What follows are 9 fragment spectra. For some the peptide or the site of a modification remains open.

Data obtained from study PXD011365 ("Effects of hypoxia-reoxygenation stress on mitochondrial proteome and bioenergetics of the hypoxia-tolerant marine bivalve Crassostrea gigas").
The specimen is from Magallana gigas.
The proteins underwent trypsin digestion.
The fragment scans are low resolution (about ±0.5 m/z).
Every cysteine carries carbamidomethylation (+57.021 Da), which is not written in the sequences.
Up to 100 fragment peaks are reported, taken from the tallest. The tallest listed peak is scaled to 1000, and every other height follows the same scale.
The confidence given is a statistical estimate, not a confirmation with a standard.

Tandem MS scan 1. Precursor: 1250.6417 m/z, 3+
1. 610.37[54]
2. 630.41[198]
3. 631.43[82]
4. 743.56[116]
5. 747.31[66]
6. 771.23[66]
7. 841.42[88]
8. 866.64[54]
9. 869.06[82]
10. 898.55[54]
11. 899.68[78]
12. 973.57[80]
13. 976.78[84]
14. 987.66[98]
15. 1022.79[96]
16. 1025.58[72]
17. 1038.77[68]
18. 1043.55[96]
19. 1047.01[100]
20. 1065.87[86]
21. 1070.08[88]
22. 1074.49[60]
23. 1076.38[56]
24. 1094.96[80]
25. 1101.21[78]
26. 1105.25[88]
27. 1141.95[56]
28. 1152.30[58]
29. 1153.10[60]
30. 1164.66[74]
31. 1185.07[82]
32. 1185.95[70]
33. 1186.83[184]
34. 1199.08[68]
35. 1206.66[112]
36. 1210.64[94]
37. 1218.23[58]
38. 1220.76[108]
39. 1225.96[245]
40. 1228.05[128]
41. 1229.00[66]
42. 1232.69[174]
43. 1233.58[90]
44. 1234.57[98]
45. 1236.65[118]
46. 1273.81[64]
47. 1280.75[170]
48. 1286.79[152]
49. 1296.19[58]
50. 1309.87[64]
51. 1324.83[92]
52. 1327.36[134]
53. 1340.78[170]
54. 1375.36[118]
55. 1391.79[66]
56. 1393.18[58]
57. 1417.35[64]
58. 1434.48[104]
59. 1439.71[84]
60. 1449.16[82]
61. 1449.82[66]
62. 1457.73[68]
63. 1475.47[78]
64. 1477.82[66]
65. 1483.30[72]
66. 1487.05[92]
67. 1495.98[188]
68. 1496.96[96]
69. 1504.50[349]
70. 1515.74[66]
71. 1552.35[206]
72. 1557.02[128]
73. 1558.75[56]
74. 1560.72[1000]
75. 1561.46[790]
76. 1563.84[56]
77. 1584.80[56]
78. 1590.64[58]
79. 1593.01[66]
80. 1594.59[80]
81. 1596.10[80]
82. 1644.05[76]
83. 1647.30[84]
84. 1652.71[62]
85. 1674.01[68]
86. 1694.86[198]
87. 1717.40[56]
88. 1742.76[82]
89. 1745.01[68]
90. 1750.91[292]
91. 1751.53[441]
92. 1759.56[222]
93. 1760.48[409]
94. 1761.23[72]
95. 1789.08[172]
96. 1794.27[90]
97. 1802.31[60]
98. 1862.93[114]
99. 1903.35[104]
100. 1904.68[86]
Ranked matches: no confident match

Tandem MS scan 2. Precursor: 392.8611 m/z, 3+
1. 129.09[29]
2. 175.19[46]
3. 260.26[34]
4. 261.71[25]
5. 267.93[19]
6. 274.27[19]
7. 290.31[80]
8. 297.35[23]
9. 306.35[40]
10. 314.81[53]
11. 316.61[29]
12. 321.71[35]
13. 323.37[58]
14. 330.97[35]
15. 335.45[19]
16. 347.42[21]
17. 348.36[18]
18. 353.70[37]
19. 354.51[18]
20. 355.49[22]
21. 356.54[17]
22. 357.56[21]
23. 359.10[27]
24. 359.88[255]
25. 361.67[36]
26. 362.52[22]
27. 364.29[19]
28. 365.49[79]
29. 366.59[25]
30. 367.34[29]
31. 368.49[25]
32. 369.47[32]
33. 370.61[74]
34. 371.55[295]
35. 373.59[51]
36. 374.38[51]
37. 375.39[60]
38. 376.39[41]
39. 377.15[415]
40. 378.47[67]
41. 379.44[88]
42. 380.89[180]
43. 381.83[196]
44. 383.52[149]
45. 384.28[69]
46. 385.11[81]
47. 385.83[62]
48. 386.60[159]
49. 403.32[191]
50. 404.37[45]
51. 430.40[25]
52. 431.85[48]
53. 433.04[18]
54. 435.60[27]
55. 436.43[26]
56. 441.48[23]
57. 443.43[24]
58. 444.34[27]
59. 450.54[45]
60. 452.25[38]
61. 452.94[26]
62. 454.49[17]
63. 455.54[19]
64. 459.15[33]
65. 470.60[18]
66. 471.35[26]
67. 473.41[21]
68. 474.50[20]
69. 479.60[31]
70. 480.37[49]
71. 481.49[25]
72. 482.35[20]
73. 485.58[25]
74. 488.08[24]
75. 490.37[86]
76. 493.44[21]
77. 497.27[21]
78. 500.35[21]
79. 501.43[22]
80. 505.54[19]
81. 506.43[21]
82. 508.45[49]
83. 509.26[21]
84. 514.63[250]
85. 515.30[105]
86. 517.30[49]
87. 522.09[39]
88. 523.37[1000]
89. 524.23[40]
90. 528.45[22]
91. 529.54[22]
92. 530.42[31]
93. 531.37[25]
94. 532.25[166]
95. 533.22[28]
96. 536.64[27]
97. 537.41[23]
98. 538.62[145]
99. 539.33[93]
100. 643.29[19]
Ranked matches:
  MKEQQELDR, probability 85%
Mods: none
Backbone bonds with an ion: 7 of 8
Annotated peaks: 175.19 = y1+; 290.31 = y2+; 403.32 = y3+; 532.25 = y4+; 523.37 = y8++; 260.26 = b2+; 517.30 = b4+; 404.37 = y3+ isotope; 533.22 = y4+ isotope

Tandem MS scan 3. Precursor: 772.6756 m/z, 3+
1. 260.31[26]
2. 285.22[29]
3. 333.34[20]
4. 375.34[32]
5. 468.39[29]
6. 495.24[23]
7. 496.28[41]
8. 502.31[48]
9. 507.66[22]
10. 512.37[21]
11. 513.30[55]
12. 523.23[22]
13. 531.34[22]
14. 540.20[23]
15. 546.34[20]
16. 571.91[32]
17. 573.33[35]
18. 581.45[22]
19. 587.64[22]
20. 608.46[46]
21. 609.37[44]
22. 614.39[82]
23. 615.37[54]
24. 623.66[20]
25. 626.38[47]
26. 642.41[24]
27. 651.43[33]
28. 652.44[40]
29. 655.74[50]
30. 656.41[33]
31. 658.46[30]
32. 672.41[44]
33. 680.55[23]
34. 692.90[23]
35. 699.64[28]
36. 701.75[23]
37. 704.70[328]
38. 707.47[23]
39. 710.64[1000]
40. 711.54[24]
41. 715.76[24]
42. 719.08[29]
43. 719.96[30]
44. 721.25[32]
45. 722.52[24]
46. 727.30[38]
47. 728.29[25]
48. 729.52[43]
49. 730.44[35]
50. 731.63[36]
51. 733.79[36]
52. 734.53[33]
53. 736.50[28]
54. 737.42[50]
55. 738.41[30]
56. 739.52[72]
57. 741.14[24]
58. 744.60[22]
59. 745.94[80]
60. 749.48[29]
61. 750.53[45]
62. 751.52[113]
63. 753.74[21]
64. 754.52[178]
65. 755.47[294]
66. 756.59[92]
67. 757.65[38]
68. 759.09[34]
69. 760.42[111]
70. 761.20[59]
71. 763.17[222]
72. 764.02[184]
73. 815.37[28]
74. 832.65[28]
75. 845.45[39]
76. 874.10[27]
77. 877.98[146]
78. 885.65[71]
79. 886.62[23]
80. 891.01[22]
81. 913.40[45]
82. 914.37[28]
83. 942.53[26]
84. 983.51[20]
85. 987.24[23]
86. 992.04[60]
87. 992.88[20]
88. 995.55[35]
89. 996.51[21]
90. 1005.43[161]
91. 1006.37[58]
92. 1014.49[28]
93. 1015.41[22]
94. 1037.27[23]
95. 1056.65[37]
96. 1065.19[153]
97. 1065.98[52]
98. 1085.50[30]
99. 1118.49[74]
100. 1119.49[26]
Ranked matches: none found

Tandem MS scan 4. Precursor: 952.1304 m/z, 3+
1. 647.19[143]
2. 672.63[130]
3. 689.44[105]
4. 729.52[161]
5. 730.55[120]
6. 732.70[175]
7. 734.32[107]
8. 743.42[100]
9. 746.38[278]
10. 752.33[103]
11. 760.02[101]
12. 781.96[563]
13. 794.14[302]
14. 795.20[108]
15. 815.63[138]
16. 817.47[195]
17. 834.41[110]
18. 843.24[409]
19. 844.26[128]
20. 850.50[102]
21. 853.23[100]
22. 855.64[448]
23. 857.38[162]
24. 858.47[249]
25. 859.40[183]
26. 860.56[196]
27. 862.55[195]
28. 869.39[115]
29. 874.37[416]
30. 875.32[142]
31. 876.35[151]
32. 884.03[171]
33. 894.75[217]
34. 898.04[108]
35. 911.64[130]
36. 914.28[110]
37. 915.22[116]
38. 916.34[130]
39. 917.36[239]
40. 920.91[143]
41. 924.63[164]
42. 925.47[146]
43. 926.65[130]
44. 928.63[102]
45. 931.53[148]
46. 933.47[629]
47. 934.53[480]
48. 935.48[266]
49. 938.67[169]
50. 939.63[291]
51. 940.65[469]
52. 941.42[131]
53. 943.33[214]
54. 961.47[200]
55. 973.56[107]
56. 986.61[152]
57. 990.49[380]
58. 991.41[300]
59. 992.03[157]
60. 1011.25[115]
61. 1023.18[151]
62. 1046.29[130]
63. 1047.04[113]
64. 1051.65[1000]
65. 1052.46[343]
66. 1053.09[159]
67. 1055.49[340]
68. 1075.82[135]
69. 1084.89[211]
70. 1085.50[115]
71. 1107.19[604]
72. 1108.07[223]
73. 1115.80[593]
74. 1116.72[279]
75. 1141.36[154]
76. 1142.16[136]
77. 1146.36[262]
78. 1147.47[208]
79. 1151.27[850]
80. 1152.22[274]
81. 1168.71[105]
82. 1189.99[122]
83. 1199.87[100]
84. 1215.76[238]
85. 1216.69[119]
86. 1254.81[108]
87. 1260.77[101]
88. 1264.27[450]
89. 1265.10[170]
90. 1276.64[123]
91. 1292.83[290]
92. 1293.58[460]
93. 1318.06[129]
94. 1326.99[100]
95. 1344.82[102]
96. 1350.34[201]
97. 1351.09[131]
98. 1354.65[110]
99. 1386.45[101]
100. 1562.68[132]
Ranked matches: none found

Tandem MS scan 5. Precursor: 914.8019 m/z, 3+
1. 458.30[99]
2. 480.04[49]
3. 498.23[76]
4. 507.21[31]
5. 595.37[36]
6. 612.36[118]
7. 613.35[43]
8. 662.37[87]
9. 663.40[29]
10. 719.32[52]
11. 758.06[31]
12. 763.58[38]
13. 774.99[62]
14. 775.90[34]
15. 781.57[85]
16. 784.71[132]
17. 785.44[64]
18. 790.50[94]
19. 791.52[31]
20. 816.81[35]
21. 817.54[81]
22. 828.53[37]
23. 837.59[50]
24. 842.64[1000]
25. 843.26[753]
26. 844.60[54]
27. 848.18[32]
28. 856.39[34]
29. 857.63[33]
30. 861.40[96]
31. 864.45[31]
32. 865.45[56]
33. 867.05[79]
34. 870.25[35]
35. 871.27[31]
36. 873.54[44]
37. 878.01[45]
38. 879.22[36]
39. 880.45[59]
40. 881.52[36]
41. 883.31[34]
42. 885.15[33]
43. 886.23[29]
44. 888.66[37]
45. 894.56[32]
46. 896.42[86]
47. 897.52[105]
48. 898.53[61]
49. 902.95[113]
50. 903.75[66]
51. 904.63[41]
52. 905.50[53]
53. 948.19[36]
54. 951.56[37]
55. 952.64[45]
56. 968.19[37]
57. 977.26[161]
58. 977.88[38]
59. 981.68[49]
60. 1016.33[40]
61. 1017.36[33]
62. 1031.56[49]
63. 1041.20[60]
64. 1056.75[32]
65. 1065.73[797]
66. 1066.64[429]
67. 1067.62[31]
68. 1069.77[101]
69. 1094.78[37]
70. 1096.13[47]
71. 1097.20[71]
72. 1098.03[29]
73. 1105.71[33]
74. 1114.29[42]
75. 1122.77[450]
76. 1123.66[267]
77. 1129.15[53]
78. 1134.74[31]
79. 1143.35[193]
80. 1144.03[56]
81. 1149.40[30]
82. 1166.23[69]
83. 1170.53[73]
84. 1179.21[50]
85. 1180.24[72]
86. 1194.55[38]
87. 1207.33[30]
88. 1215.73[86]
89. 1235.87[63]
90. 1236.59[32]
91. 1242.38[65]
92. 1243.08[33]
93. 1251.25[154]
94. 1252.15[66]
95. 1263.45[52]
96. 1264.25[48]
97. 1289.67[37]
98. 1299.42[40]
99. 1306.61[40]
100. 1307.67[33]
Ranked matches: no reliable match

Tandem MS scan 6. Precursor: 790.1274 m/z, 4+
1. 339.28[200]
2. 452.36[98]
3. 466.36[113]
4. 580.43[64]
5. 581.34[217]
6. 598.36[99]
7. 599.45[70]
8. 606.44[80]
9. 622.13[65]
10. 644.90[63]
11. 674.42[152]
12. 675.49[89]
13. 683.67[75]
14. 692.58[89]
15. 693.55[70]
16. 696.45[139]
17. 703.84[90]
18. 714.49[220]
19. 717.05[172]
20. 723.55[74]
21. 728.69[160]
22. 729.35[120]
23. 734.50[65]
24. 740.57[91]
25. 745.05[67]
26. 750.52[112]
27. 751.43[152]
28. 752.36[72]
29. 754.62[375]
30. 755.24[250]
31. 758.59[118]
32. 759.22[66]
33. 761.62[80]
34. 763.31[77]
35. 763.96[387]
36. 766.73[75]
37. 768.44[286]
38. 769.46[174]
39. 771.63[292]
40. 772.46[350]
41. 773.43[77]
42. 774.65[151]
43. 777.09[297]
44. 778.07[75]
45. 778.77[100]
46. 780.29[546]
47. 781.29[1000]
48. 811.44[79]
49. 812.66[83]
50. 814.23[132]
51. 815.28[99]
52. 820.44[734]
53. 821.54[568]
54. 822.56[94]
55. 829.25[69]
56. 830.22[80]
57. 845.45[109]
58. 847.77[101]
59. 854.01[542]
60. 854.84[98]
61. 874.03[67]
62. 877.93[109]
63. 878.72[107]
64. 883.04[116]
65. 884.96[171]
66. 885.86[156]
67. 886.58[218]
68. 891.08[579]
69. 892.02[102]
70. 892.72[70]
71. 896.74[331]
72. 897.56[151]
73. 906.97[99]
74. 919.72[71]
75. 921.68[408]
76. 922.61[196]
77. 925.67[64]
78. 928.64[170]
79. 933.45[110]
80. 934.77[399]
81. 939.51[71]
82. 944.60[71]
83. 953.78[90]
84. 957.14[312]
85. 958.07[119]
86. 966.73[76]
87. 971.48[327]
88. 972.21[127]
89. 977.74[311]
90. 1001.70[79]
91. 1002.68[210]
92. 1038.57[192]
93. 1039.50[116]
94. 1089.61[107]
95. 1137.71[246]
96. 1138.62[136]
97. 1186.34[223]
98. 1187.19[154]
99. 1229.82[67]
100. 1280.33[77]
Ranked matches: unknown

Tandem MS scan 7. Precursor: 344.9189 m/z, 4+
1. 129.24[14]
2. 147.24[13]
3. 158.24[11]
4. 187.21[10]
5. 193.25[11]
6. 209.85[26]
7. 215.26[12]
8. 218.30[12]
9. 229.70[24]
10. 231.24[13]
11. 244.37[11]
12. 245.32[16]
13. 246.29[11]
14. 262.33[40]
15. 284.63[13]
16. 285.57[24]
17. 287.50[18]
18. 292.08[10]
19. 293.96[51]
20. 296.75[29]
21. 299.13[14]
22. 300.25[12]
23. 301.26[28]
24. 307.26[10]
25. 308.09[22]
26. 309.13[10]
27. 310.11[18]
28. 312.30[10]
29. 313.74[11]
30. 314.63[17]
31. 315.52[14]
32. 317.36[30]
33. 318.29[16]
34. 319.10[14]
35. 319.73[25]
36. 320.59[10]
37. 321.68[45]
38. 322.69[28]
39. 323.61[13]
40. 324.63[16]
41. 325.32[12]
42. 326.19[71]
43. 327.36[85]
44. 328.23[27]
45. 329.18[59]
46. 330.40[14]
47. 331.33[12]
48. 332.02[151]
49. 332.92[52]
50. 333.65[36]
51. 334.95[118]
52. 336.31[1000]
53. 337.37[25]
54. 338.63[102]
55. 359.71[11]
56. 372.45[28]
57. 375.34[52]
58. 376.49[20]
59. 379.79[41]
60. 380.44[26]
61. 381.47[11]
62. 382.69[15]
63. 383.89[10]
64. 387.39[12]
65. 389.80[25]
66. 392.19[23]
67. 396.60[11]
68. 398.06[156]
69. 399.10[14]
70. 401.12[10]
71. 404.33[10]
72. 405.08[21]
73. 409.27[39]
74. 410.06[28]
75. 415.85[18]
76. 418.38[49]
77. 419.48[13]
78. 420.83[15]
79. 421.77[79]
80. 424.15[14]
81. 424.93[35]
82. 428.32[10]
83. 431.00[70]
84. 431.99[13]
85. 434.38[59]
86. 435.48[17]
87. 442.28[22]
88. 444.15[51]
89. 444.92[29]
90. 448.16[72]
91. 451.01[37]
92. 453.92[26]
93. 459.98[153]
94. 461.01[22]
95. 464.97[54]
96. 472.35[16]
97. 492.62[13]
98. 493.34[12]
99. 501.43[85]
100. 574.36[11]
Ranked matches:
  EDKAEEVKDEGK, probability 25%
Annotated peaks: 448.16 = y4+; 338.63 = y6++; 444.15 = b4+

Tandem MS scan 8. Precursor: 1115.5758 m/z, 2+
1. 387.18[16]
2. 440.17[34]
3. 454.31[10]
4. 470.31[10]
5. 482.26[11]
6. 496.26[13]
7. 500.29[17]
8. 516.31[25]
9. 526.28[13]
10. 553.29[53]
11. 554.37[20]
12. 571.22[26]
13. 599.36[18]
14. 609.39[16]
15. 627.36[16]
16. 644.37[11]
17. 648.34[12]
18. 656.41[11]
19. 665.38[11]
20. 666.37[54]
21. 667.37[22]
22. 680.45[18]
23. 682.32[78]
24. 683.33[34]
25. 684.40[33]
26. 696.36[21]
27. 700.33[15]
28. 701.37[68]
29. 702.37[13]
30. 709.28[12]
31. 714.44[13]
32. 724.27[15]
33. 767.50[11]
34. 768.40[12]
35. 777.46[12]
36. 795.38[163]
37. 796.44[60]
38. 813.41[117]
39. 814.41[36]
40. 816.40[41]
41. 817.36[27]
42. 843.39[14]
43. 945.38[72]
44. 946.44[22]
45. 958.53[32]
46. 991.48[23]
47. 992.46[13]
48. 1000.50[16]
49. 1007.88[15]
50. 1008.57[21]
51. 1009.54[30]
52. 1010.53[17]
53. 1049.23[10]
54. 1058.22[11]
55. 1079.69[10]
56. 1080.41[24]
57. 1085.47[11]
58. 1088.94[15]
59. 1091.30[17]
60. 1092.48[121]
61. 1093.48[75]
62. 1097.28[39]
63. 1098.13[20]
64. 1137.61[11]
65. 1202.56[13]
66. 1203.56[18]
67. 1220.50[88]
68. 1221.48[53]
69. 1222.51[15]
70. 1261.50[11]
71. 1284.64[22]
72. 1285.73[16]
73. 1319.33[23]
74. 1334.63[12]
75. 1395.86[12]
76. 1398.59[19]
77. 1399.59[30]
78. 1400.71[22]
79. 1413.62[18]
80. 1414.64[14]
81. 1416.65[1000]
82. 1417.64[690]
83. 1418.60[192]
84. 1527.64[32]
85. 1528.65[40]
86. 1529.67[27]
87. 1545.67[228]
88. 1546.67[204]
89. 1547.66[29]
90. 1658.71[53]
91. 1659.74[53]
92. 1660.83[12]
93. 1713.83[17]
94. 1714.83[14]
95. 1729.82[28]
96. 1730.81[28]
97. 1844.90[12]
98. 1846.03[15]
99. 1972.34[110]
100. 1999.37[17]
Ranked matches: no confident match

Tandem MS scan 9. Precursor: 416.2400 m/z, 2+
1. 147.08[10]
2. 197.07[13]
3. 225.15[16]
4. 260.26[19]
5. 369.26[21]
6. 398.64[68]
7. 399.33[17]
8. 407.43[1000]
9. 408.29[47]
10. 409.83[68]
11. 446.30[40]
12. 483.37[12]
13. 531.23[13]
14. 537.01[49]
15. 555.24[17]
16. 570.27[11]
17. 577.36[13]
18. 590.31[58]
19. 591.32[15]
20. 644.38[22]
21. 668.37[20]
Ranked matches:
  QLGSWLK, probability 90%
Mods: none
Backbone bonds with an ion: 2 of 6
Annotated peaks: 446.30 = y3+; 590.31 = y5+; 369.26 = b4-NH3+; 407.43 = parent-H2O++; 591.32 = y5+ isotope